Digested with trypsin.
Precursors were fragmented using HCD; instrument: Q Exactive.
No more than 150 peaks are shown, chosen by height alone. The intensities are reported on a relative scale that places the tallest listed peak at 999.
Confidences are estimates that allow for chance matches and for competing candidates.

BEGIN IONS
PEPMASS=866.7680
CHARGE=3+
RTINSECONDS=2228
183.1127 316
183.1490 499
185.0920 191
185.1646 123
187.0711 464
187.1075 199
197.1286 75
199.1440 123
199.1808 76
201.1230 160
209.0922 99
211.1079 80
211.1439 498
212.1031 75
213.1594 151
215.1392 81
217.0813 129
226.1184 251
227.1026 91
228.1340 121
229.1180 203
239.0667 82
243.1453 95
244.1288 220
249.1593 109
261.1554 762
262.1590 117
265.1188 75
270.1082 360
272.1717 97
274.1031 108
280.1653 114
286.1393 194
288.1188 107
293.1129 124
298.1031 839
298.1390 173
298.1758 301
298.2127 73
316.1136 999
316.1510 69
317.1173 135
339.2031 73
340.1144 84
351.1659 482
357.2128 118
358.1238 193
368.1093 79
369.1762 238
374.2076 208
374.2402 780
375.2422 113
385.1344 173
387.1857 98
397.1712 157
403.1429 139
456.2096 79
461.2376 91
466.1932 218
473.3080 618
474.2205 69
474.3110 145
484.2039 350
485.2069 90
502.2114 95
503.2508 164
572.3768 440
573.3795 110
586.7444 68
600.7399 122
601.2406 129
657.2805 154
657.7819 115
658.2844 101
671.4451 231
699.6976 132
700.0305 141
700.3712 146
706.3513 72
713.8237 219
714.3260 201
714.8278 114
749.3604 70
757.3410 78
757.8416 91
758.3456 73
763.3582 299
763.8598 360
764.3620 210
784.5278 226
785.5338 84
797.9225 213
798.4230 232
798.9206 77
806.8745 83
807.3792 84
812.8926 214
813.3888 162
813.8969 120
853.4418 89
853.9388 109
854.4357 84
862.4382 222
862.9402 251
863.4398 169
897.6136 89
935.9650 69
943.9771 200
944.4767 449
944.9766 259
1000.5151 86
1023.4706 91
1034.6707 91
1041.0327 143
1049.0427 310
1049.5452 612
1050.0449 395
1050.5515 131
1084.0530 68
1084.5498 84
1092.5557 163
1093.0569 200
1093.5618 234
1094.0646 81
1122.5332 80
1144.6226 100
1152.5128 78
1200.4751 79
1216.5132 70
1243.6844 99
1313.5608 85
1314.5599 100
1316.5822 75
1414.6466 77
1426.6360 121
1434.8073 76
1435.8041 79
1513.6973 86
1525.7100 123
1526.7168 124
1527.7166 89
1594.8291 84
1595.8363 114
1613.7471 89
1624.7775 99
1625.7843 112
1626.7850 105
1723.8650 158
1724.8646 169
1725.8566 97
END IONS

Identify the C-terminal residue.
Lysine (K).

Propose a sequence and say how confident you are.
EGEVSPLYEC[Carbamidomethyl]GDNNHLLVVVLNK
ID confidence: near certain

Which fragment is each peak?
183.1490 internal PL-CO, 185.0920 internal SP, 185.1646 internal LV-CO, 187.0711 b2, 187.1075 internal VS, 199.1440 internal VV, 201.1230 internal EV-CO, 211.1079 internal EV-H2O, 211.1439 internal PL, 213.1594 internal LV, 228.1340 internal LN, 229.1180 internal EV, 243.1453 y2-H2O, 244.1288 y2-NH3, 261.1554 y2, 262.1590 y2 13C, 265.1188 internal YE-CO, 280.1653 internal SPL-H2O, 286.1393 internal GEV, 288.1188 a3, 293.1129 internal YE, 298.1031 b3-H2O, 298.1390 internal EVS-H2O, 298.1758 internal SPL, 298.2127 internal VVV, 316.1136 b3, 316.1510 internal EVS, 317.1173 b3 13C, 357.2128 y3-NH3, 374.2076 internal PLY, 374.2402 y3, 375.2422 y3 13C, 397.1712 b4-H2O, 461.2376 internal SPLY, 473.3080 y4, 474.2205 a5, 474.3110 y4 13C, 484.2039 b5-H2O, 485.2069 b5-H2O 13C, 502.2114 b5, 503.2508 internal PLYE, 572.3768 y5, 573.3795 y5 13C, 671.4451 y6, 784.5278 y7, 785.5338 y7 13C, 797.9225 y14²⁺, 798.4230 y14²⁺ 13C, 798.9206 y14²⁺ 13C2, 853.4418 y15-H2O²⁺, 853.9388 y15-H2O²⁺ 13C, 854.4357 y15-H2O²⁺ 13C2, 862.4382 y15²⁺, 862.9402 y15²⁺ 13C, 863.4398 y15²⁺ 13C2, 897.6136 y8, 943.9771 y16²⁺, 944.4767 y16²⁺ 13C, 944.9766 y16²⁺ 13C2, 1000.5151 y17²⁺, 1034.6707 y9, 1049.0427 y18²⁺, 1049.5452 y18²⁺ 13C, 1050.0449 y18²⁺ 13C2, 1050.5515 y18²⁺ 13C3, 1084.0530 y19-NH3²⁺, 1084.5498 y19-NH3²⁺ 13C, 1092.5557 y19²⁺, 1093.0569 y19²⁺ 13C, 1093.5618 y19²⁺ 13C2, 1094.0646 y19²⁺ 13C3, 1434.8073 y13, 1435.8041 y13 13C, 1594.8291 y14, 1595.8363 y14 13C, 1723.8650 y15, 1724.8646 y15 13C, 1725.8566 y15 13C2